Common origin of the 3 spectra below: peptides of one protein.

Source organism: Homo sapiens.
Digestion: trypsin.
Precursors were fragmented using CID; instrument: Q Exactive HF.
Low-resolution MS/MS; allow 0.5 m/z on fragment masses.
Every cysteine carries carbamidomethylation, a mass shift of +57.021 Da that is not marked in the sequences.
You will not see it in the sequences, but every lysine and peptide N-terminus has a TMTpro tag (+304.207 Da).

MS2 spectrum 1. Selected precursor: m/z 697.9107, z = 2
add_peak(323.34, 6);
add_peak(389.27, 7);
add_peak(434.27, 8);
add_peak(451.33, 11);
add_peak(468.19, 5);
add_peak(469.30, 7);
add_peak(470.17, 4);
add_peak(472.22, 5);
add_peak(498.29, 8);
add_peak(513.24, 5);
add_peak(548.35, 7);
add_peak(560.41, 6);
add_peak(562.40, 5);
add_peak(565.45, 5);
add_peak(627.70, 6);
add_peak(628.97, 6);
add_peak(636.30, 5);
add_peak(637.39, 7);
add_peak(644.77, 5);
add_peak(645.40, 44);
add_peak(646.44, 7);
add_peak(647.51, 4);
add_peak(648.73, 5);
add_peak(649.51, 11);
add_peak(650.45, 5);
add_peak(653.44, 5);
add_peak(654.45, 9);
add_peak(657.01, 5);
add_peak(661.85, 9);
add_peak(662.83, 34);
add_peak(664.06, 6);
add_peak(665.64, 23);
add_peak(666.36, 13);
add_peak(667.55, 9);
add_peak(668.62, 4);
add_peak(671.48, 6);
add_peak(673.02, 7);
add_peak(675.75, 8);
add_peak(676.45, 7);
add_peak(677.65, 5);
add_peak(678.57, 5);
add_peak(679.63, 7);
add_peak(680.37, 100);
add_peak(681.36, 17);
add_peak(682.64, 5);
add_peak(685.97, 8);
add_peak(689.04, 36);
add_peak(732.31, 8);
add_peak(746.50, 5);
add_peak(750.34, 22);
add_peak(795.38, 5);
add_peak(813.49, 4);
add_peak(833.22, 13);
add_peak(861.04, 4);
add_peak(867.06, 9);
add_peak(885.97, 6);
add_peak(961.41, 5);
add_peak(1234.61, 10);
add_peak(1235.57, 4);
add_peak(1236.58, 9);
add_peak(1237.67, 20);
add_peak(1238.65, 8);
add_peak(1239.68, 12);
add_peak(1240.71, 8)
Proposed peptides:
1) EQSTPPK: near certain
Peak identities:
add_peak(323.34, 6) <n/a>;
add_peak(389.27, 7) <n/a>;
add_peak(434.27, 8) <n/a>;
add_peak(451.33, 11) <y(1)>;
add_peak(468.19, 5) <n/a>;
add_peak(469.30, 7) <n/a>;
add_peak(470.17, 4) <n/a>;
add_peak(472.22, 5) <n/a>;
add_peak(498.29, 8) <n/a>;
add_peak(513.24, 5) <n/a>;
add_peak(548.35, 7) <y(2)>;
add_peak(560.41, 6) <n/a>;
add_peak(562.40, 5) <b(2)>;
add_peak(565.45, 5) <n/a>;
add_peak(627.70, 6) <n/a>;
add_peak(628.97, 6) <n/a>;
add_peak(636.30, 5) <n/a>;
add_peak(637.39, 7) <n/a>;
add_peak(644.77, 5) <n/a>;
add_peak(645.40, 44) <y(3)>;
add_peak(646.44, 7) <y(3) M+1>;
add_peak(647.51, 4) <n/a>;
add_peak(648.73, 5) <n/a>;
add_peak(649.51, 11) <b(3)>;
add_peak(650.45, 5) <b(3) M+1>;
add_peak(653.44, 5) <n/a>;
add_peak(654.45, 9) <n/a>;
add_peak(657.01, 5) <n/a>;
add_peak(661.85, 9) <n/a>;
add_peak(662.83, 34) <n/a>;
add_peak(664.06, 6) <n/a>;
add_peak(665.64, 23) <n/a>;
add_peak(666.36, 13) <n/a>;
add_peak(667.55, 9) <n/a>;
add_peak(668.62, 4) <n/a>;
add_peak(671.48, 6) <n/a>;
add_peak(673.02, 7) <n/a>;
add_peak(675.75, 8) <n/a>;
add_peak(676.45, 7) <n/a>;
add_peak(677.65, 5) <n/a>;
add_peak(678.57, 5) <n/a>;
add_peak(679.63, 7) <n/a>;
add_peak(680.37, 100) <n/a>;
add_peak(681.36, 17) <n/a>;
add_peak(682.64, 5) <n/a>;
add_peak(685.97, 8) <n/a>;
add_peak(689.04, 36) <prec-H2O²⁺>;
add_peak(732.31, 8) <b(4)-H2O>;
add_peak(746.50, 5) <y(4)>;
add_peak(750.34, 22) <b(4)>;
add_peak(795.38, 5) <n/a>;
add_peak(813.49, 4) <n/a>;
add_peak(833.22, 13) <n/a>;
add_peak(861.04, 4) <n/a>;
add_peak(867.06, 9) <n/a>;
add_peak(885.97, 6) <n/a>;
add_peak(961.41, 5) <n/a>;
add_peak(1234.61, 10) <n/a>;
add_peak(1235.57, 4) <n/a>;
add_peak(1236.58, 9) <n/a>;
add_peak(1237.67, 20) <n/a>;
add_peak(1238.65, 8) <n/a>;
add_peak(1239.68, 12) <n/a>;
add_peak(1240.71, 8) <n/a>

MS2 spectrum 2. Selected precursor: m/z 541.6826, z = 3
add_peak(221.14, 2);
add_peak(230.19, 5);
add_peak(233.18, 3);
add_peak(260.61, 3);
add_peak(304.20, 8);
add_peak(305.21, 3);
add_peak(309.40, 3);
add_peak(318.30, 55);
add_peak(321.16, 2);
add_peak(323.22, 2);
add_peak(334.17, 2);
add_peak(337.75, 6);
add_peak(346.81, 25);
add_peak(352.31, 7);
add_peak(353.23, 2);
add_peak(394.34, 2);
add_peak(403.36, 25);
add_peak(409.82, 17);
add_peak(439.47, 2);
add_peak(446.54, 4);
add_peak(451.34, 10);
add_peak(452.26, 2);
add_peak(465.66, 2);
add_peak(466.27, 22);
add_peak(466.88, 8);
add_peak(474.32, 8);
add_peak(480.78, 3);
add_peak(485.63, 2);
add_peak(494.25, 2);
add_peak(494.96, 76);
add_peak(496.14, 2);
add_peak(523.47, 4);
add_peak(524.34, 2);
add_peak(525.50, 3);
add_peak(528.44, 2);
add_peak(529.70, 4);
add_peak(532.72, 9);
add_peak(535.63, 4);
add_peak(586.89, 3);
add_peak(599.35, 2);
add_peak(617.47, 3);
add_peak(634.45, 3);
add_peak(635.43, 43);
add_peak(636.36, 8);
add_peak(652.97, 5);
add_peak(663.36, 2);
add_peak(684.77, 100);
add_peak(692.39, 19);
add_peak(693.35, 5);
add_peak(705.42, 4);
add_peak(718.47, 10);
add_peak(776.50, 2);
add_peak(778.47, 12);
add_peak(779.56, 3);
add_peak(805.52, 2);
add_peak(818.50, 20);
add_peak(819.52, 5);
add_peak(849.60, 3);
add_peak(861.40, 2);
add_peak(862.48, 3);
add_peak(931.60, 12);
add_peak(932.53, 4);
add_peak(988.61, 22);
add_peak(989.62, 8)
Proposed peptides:
1) LSSLIIGPSK: near certain
Peak identities:
add_peak(221.14, 2) <n/a>;
add_peak(230.19, 5) <n/a>;
add_peak(233.18, 3) <n/a>;
add_peak(260.61, 3) <n/a>;
add_peak(304.20, 8) <n/a>;
add_peak(305.21, 3) <n/a>;
add_peak(309.40, 3) <n/a>;
add_peak(318.30, 55) <y(3)²⁺>;
add_peak(321.16, 2) <n/a>;
add_peak(323.22, 2) <n/a>;
add_peak(334.17, 2) <n/a>;
add_peak(337.75, 6) <n/a>;
add_peak(346.81, 25) <y(4)²⁺>;
add_peak(352.31, 7) <n/a>;
add_peak(353.23, 2) <n/a>;
add_peak(394.34, 2) <n/a>;
add_peak(403.36, 25) <y(5)²⁺>;
add_peak(409.82, 17) <b(5)²⁺>;
add_peak(439.47, 2) <n/a>;
add_peak(446.54, 4) <n/a>;
add_peak(451.34, 10) <y(1)>;
add_peak(452.26, 2) <y(1) M+1>;
add_peak(465.66, 2) <n/a>;
add_peak(466.27, 22) <b(6)²⁺>;
add_peak(466.88, 8) <n/a>;
add_peak(474.32, 8) <n/a>;
add_peak(480.78, 3) <n/a>;
add_peak(485.63, 2) <n/a>;
add_peak(494.25, 2) <n/a>;
add_peak(494.96, 76) <b(7)²⁺>;
add_peak(496.14, 2) <n/a>;
add_peak(523.47, 4) <n/a>;
add_peak(524.34, 2) <n/a>;
add_peak(525.50, 3) <n/a>;
add_peak(528.44, 2) <n/a>;
add_peak(529.70, 4) <n/a>;
add_peak(532.72, 9) <n/a>;
add_peak(535.63, 4) <n/a>;
add_peak(586.89, 3) <b(9)²⁺>;
add_peak(599.35, 2) <n/a>;
add_peak(617.47, 3) <y(3)-H2O>;
add_peak(634.45, 3) <n/a>;
add_peak(635.43, 43) <y(3)>;
add_peak(636.36, 8) <y(3) M+1>;
add_peak(652.97, 5) <n/a>;
add_peak(663.36, 2) <n/a>;
add_peak(684.77, 100) <n/a>;
add_peak(692.39, 19) <y(4)>;
add_peak(693.35, 5) <y(4) M+1>;
add_peak(705.42, 4) <b(4)>;
add_peak(718.47, 10) <n/a>;
add_peak(776.50, 2) <n/a>;
add_peak(778.47, 12) <n/a>;
add_peak(779.56, 3) <n/a>;
add_peak(805.52, 2) <y(5)>;
add_peak(818.50, 20) <b(5)>;
add_peak(819.52, 5) <b(5) M+1>;
add_peak(849.60, 3) <n/a>;
add_peak(861.40, 2) <n/a>;
add_peak(862.48, 3) <n/a>;
add_peak(931.60, 12) <b(6)>;
add_peak(932.53, 4) <b(6) M+1>;
add_peak(988.61, 22) <b(7)>;
add_peak(989.62, 8) <b(7) M+1>

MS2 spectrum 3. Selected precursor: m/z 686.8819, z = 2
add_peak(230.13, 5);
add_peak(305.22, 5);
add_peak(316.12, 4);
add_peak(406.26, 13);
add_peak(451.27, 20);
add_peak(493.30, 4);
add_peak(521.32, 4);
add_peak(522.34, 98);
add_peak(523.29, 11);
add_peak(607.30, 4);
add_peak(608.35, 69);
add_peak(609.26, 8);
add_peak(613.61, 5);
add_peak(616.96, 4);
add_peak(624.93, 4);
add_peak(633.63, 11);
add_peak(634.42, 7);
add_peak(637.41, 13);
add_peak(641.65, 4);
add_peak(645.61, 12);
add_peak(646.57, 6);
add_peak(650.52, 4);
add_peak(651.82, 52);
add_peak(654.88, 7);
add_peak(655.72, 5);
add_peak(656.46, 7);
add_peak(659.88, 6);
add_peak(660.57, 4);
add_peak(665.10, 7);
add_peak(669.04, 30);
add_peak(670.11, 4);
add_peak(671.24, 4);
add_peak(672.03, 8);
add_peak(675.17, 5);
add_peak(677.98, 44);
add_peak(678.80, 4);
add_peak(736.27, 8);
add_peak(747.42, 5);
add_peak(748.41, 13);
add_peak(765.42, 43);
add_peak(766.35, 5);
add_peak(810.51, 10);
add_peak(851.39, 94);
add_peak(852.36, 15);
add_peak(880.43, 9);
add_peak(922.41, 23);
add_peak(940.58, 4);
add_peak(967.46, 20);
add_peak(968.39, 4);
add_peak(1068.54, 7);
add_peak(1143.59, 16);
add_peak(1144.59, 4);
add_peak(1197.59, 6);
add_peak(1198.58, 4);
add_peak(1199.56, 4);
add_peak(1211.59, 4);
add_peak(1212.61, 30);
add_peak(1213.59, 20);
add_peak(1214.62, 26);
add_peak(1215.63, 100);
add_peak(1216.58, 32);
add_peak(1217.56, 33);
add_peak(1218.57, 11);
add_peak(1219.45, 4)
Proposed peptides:
1) TSDQDAK: near certain
Peak identities:
add_peak(230.13, 5) <n/a>;
add_peak(305.22, 5) <n/a>;
add_peak(316.12, 4) <n/a>;
add_peak(406.26, 13) <b(1)>;
add_peak(451.27, 20) <y(1)>;
add_peak(493.30, 4) <b(2)>;
add_peak(521.32, 4) <n/a>;
add_peak(522.34, 98) <y(2)>;
add_peak(523.29, 11) <y(2) M+1>;
add_peak(607.30, 4) <n/a>;
add_peak(608.35, 69) <b(3)>;
add_peak(609.26, 8) <b(3) M+1>;
add_peak(613.61, 5) <n/a>;
add_peak(616.96, 4) <n/a>;
add_peak(624.93, 4) <n/a>;
add_peak(633.63, 11) <n/a>;
add_peak(634.42, 7) <n/a>;
add_peak(637.41, 13) <y(3)>;
add_peak(641.65, 4) <n/a>;
add_peak(645.61, 12) <n/a>;
add_peak(646.57, 6) <n/a>;
add_peak(650.52, 4) <n/a>;
add_peak(651.82, 52) <n/a>;
add_peak(654.88, 7) <n/a>;
add_peak(655.72, 5) <n/a>;
add_peak(656.46, 7) <n/a>;
add_peak(659.88, 6) <n/a>;
add_peak(660.57, 4) <n/a>;
add_peak(665.10, 7) <n/a>;
add_peak(669.04, 30) <n/a>;
add_peak(670.11, 4) <n/a>;
add_peak(671.24, 4) <n/a>;
add_peak(672.03, 8) <n/a>;
add_peak(675.17, 5) <n/a>;
add_peak(677.98, 44) <prec-H2O²⁺>;
add_peak(678.80, 4) <n/a>;
add_peak(736.27, 8) <b(4)>;
add_peak(747.42, 5) <y(4)-H2O>;
add_peak(748.41, 13) <y(4)-NH3>;
add_peak(765.42, 43) <y(4)>;
add_peak(766.35, 5) <y(4) M+1>;
add_peak(810.51, 10) <n/a>;
add_peak(851.39, 94) <b(5)>;
add_peak(852.36, 15) <b(5) M+1>;
add_peak(880.43, 9) <y(5)>;
add_peak(922.41, 23) <b(6)>;
add_peak(940.58, 4) <n/a>;
add_peak(967.46, 20) <y(6)>;
add_peak(968.39, 4) <y(6) M+1>;
add_peak(1068.54, 7) <n/a>;
add_peak(1143.59, 16) <n/a>;
add_peak(1144.59, 4) <n/a>;
add_peak(1197.59, 6) <n/a>;
add_peak(1198.58, 4) <n/a>;
add_peak(1199.56, 4) <n/a>;
add_peak(1211.59, 4) <n/a>;
add_peak(1212.61, 30) <n/a>;
add_peak(1213.59, 20) <n/a>;
add_peak(1214.62, 26) <n/a>;
add_peak(1215.63, 100) <n/a>;
add_peak(1216.58, 32) <n/a>;
add_peak(1217.56, 33) <n/a>;
add_peak(1218.57, 11) <n/a>;
add_peak(1219.45, 4) <n/a>

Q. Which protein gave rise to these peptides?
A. La-related protein 4B (LARP4B, Q92615).

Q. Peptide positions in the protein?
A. TSDQDAK (2-8), LSSLIIGPSK (554-563), EQSTPPK (729-735).

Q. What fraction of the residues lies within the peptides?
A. Covered: 24 of 738 residues = 3%.